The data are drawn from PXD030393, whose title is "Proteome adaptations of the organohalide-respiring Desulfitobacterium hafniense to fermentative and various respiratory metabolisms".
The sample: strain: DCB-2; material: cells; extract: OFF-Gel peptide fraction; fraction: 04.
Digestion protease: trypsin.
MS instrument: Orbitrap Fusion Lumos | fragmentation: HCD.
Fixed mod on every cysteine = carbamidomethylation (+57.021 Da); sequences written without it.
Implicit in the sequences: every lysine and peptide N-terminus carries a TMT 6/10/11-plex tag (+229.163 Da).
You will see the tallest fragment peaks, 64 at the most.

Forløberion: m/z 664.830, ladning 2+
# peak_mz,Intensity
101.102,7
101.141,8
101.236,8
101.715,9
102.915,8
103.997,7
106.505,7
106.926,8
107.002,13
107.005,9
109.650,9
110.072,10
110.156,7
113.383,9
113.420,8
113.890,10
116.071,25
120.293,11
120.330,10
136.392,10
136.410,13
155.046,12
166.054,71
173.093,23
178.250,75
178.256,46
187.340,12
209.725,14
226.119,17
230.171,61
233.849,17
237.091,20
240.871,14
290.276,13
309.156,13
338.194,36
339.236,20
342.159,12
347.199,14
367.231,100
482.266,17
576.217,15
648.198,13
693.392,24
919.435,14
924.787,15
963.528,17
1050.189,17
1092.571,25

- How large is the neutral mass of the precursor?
  That works out to 1327.645 Da: (m/z − 1.00728) × 2.

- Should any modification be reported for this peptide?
  Yes, oxidation on M10.

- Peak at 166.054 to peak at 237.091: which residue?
  That is a gap of 71.037, so it matches alanine (A) (residue mass 71.037).

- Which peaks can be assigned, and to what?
  m/z 166.054: y1 +M[Oxidation]
m/z 237.091: y2 +A
m/z 367.231: b1 +H
m/z 693.392: b4 +PQT
m/z 963.528: b7 +VGN
m/z 482.266: b7²⁺
m/z 1092.571: b8 +E
m/z 173.093: y2-CH4SO
m/z 339.236: a1
m/z 110.072: imm. H
m/z 230.171: whole tag

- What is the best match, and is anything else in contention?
  HPQTVGNEAM[Oxidation] [0.99]

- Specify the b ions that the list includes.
  b1, b4, b7 and b8.

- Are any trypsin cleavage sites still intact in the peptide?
  No.

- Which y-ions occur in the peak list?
  y1 and y2.

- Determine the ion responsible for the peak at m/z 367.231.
  The ion observed at m/z 367.231 is b1. It represents the first residue (H), charge 1+.